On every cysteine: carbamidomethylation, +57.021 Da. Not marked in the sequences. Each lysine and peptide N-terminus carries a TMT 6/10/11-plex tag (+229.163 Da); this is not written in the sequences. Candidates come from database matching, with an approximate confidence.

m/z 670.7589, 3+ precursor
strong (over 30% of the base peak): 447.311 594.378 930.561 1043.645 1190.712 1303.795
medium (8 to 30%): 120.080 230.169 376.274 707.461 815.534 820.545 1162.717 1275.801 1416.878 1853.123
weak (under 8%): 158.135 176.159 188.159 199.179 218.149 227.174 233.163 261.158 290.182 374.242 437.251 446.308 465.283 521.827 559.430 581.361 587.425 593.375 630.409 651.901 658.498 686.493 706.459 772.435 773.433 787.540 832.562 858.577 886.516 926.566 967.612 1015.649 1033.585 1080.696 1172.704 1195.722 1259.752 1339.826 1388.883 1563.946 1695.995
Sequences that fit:
  KVEDLFLLFAK (high, 99%)
Mods: only the fixed ones; Monoisotopic mass: 2009.2534 Da; Precursor error: +0.7 ppm; Protein: EF-hand domain-containing protein (NEMVEDRAFT_v1g153193, A8DV03); Residues: 15-25; Precursor neutral mass: 2009.255 Da; Order not shown by the fragments: none
Interpreted peaks:
imm F: 120.080
int(LL-CO): 199.179
int(LL): 227.174
intact tag: 230.169
int(LF-CO): 233.163
int(LF): 261.158
int(LFL): 374.242
y1: 376.274
y2: 447.311
a1: 559.430
b1: 587.425
y3: 594.378
a2: 658.498
b2: 686.493
y4: 707.461
a3: 787.540
b3: 815.534
y5: 820.545
b4: 930.561
y6: 967.612
a5: 1015.649
b5: 1043.645
y7: 1080.696
a6: 1162.717
b6-H2O: 1172.704
b6: 1190.712
y8: 1195.722
a7: 1275.801
b7: 1303.795
a8: 1388.883
b8: 1416.878
b9: 1563.946

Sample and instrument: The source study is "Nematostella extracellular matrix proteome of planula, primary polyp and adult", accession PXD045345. Source species: Nematostella vectensis. Sample conditions: material: decellularized mesoglea (extracellular matrix). Enzyme: trypsin. The experiment used Q Exactive as its mass spectrometer.